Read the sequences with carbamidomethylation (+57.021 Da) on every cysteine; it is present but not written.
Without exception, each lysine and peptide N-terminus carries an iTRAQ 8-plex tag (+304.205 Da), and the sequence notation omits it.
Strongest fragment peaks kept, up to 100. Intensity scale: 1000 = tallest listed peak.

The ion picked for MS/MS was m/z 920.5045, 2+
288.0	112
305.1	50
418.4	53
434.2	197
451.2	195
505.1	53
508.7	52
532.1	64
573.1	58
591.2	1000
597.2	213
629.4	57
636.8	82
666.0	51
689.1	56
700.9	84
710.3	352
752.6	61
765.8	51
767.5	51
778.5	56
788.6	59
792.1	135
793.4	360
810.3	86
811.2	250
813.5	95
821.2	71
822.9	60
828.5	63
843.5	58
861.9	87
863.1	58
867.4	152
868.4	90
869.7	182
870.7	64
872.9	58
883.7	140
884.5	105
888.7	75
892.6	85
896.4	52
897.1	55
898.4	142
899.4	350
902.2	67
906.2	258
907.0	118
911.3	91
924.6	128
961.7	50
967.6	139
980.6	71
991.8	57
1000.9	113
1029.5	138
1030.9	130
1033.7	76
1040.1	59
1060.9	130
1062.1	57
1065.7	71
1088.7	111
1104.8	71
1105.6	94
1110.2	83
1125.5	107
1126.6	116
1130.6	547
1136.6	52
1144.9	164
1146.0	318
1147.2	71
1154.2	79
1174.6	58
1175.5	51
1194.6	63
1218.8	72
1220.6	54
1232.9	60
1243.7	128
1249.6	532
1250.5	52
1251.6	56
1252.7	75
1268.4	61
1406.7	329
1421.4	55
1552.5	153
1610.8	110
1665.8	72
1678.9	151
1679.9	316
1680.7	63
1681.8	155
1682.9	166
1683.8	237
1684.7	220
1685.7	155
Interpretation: EYITIPLDSSEIR
Match confidence: 99%
Elemental formula: C75[13C]7H134N19[15N]O27
Theoretical neutral mass: 1838.9932 Da
Error: +0.7 ppm
Explained intensity: 39%
Source protein: 5'-3' exoribonuclease 1 (XRN1, P22147)
Taxon: Saccharomyces cerevisiae
Observed mass: 1838.994 Da
Fragment annotation:
  288.0 y2
  434.2 b1
  591.2 y5
  597.2 b2
  710.3 b3
  793.4 b4-18
  811.2 b4
  896.4 a5
  898.4 y8-18
  899.4 y8-17
  911.3 prec-18^2
  924.6 b5
  1029.5 y9
  1130.6 y10
  1243.7 y11
  1249.6 b8
  1250.5 b8+i
  1406.7 y12
  1665.8 b12

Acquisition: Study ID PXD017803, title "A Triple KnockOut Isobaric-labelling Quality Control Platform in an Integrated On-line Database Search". The specimen is from Saccharomyces cerevisiae. The protease used was trypsin. Fragmentation = CID. Fragment masses are of low resolution, good to about 0.5 m/z.